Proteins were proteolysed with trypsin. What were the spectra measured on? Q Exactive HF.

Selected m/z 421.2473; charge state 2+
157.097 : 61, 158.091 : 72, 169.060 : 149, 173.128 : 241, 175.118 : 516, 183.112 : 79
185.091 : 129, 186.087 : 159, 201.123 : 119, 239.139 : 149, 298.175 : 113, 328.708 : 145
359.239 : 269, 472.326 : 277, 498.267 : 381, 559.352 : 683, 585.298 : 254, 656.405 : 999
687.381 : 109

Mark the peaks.
ion	m/z
y(1)	175.12
y(3)	359.24
y(4)	472.33
y(5)	559.35
y(6)	656.41
y(6)^2	328.71
b(2)	186.09
b(2)-17	169.06
a(2)	158.09
internal PS-28	157.10
internal SL-28	173.13
internal SL-18	183.11
internal PS	185.09
internal SL	201.12
internal PSL	298.18

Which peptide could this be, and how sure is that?
  ANPSLLAR (0.99)

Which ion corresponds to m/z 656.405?
m/z: 656.405 | Ion: y(6) | Description: the last 6 residues (PSLLAR), charge 1+